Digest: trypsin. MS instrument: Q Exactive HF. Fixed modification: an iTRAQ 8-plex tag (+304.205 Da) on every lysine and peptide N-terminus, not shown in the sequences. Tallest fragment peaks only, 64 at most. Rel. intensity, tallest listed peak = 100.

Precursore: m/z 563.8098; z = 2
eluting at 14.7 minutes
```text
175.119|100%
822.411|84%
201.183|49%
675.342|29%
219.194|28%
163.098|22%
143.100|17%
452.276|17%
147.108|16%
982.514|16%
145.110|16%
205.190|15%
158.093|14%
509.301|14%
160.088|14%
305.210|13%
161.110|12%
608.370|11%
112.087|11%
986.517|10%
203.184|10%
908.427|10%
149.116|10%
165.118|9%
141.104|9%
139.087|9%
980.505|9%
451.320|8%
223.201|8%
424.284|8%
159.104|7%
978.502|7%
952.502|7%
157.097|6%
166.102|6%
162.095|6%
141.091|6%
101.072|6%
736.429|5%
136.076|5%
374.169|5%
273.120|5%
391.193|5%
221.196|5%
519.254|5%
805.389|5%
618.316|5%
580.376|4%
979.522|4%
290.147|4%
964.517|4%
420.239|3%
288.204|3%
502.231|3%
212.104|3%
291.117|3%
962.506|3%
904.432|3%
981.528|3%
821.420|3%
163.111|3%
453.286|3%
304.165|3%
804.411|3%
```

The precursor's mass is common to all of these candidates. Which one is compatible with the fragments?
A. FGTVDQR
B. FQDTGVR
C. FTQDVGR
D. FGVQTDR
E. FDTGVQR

Candidate D. The b and y ions that match come to 6 for A, 4 for B, 4 for C, 11 for D and 4 for E.

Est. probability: 99%
Peak assignments:
175.119: y1
675.342: y6
452.276: b1
158.093: y1-NH3
509.301: b2
305.210: tag ion
608.370: b3
112.087: immonium R-NH3
424.284: a1
952.502: b6
101.072: immonium Q
736.429: b4
374.169: y3-NH3
273.120: y2-NH3
391.193: y3
519.254: y4
618.316: y5
580.376: a3
290.147: y2
502.231: y4-NH3